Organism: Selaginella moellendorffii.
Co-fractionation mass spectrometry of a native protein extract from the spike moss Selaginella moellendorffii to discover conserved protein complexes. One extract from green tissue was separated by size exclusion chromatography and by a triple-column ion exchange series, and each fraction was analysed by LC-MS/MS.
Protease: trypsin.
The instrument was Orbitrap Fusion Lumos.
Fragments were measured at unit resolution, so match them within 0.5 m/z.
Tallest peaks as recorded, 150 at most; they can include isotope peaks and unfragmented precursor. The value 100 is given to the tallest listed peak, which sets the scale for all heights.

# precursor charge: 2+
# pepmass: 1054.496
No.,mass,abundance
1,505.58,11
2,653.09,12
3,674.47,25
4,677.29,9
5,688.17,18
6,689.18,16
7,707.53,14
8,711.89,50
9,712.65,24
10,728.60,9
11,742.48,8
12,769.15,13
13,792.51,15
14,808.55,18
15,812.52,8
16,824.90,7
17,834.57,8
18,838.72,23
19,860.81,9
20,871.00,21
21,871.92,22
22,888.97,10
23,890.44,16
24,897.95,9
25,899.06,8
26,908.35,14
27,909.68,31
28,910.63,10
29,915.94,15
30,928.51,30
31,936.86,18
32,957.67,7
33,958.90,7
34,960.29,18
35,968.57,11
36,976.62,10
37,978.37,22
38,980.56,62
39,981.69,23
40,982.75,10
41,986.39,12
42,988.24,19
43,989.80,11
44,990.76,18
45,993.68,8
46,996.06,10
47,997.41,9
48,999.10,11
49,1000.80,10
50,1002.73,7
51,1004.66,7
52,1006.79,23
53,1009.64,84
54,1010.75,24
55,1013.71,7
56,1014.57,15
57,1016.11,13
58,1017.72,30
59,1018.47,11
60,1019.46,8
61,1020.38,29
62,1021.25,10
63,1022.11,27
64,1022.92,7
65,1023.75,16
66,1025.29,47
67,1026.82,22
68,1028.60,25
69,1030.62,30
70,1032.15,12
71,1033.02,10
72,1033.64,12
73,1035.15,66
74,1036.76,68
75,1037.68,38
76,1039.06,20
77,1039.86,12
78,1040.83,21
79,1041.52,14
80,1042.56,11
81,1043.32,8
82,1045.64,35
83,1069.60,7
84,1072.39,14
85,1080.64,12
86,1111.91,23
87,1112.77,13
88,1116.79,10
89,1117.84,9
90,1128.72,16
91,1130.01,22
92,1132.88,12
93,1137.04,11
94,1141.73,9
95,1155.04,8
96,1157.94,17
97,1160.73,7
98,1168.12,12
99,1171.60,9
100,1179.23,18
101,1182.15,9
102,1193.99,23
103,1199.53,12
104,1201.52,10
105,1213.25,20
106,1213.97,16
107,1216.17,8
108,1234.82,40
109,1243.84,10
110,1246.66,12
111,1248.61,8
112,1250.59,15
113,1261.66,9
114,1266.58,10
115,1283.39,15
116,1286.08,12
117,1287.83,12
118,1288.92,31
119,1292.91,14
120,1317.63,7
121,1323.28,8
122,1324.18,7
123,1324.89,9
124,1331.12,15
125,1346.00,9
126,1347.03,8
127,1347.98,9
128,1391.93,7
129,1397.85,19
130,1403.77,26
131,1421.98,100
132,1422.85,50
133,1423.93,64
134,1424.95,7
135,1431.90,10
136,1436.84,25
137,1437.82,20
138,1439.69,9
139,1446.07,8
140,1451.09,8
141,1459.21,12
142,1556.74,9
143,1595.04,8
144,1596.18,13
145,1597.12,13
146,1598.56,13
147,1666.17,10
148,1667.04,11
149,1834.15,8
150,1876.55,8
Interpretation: EEAIASANENVATTTAMEQK (45%)
Ion assignments: 980.56: y9, 1045.64: p-H2O(2+), 909.68: y8, 1436.84: y13, 981.69: y9 M+1, 1437.82: y13 M+1, 808.55: y7, 1128.72: b11, 707.53: y6, 1199.53: b12, 910.63: y8 M+1, 1556.74: b16-NH3, 1834.15: b18, 1595.04: y15